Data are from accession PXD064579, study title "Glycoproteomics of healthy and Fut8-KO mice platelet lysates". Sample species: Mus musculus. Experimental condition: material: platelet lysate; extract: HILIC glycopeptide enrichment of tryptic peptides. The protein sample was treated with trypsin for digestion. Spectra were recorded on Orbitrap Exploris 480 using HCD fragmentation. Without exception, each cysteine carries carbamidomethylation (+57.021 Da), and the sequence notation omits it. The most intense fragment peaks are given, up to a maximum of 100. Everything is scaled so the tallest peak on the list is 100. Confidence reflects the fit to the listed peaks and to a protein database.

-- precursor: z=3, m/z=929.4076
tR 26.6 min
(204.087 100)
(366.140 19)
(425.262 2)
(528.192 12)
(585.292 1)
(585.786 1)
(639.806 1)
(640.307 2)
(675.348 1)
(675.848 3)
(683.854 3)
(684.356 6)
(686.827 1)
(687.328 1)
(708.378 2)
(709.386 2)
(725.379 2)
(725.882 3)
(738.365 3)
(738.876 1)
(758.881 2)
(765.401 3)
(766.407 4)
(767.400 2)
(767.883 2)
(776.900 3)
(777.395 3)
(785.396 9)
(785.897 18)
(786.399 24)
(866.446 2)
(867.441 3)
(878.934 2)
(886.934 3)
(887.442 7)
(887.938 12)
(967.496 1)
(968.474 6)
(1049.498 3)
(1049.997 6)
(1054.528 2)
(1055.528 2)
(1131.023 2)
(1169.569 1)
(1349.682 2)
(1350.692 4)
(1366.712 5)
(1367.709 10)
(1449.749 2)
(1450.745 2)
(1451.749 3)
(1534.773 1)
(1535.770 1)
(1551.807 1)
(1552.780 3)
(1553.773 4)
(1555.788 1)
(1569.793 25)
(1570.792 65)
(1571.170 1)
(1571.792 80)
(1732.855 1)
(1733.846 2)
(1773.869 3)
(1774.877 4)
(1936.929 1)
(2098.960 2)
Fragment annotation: 425.262 y3+ | 708.378 y6+ | 765.401 y7+ | 866.446 y8+ | 967.496 y9+ | 1054.528 y10+ | 585.292 b6-NH3+ | 204.087 HexNAc | 366.140 HexHexNAc | 528.192 Hex2HexNAc | 683.854 Y0++ | 785.396 Y1++ | 886.934 Y2++ | 1366.712 Y0+ | 1569.793 Y1+
Leading candidate: VVN(HexNAc3Hex5)STTGPGEHLR
Estimated probability: 0.90
Other possibilities: none close
Formula: C111H184N22O60
Monoisotopic mass: 2785.2023 Da
Precursor error: -0.5 ppm
Matched intensity: 37%
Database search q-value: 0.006
From protein: Thrombospondin-1 (Thbs1, P35441)
Species: Mus musculus